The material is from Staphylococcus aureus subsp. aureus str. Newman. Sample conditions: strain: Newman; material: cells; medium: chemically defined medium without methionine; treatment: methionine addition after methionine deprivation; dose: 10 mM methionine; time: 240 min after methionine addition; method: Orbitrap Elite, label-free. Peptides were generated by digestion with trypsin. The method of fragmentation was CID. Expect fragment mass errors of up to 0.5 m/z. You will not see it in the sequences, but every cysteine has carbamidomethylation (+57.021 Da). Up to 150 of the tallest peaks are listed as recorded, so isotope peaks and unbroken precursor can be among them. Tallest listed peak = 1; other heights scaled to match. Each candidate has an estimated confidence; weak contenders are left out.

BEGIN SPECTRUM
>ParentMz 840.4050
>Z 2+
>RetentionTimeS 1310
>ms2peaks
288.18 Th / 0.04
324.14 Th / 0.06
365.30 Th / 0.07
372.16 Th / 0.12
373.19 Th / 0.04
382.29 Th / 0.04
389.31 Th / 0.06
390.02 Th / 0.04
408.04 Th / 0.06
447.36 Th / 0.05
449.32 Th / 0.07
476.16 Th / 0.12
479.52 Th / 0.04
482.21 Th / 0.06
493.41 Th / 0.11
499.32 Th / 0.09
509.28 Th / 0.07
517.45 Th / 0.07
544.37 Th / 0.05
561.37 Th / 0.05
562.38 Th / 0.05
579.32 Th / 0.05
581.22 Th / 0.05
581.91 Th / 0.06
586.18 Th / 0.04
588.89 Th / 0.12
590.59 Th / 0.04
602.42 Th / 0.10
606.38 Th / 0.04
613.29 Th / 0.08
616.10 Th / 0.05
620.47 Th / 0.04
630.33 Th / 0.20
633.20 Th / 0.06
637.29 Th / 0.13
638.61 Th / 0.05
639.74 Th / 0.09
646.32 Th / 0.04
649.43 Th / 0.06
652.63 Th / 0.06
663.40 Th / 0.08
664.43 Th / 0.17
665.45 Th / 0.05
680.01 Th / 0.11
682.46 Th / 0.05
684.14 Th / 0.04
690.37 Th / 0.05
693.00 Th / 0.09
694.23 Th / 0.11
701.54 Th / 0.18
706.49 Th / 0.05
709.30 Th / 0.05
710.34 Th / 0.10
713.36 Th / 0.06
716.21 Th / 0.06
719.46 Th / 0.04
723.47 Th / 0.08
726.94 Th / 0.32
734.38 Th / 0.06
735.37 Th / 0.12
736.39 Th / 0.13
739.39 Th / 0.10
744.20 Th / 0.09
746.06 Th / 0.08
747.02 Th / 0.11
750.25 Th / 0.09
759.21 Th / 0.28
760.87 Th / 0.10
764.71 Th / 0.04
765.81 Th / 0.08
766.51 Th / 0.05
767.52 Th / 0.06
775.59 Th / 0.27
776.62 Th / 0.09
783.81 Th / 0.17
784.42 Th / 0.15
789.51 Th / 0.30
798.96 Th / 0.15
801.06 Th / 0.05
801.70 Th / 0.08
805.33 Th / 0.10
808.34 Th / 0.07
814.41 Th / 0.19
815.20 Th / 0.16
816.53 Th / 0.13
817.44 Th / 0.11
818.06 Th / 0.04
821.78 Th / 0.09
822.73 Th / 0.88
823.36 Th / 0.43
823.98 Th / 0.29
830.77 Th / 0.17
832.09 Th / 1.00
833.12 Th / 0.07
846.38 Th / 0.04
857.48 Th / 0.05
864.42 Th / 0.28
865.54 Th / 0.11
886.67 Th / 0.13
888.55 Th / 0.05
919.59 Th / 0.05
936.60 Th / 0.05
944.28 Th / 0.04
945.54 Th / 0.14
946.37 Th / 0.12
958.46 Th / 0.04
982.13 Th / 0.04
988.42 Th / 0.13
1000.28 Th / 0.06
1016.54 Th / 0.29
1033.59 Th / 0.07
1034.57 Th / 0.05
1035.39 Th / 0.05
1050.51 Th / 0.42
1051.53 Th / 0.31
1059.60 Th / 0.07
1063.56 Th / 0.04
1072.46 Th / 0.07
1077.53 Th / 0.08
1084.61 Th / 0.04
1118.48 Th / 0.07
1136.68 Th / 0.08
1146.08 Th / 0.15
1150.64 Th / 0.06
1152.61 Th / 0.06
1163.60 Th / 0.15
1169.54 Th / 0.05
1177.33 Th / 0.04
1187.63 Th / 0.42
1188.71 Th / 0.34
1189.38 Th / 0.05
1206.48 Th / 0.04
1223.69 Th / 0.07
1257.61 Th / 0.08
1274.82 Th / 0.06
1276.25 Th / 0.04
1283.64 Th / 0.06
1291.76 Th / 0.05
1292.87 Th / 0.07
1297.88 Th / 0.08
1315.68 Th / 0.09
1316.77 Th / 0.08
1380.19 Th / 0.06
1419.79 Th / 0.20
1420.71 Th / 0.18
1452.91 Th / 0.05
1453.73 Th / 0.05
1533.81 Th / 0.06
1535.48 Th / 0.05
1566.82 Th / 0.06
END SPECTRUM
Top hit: INHQHWEAFQQNK, probability 99%
Modified residues: none; Molecular formula: C75H106N24O21; Monoisotopic mass: 1678.7964 Da; Precursor mass error: -0.6 ppm; Observed mass: 1678.795 Da
Annotation: 365.30 b3; 389.31 y3; 493.41 b4; 499.32 y4-H2O; 602.42 a5; 613.29 b5-NH3; 630.33 b5; 664.43 y5; 665.45 y5 13C; 710.34 b11++; 726.94 y11++; 735.37 y6; 816.53 b6; 846.38 y7-H2O; 864.42 y7; 865.54 y7 13C; 945.54 b7; 1016.54 b8; 1033.59 y8-NH3; 1034.57 y8-NH3 13C; 1050.51 y8; 1051.53 y8 13C; 1163.60 b9; 1169.54 y9-H2O; 1187.63 y9; 1188.71 y9 13C; 1291.76 b10; 1315.68 y10; 1316.77 y10 13C; 1419.79 b11; 1420.71 b11 13C; 1533.81 b12; 1566.82 y12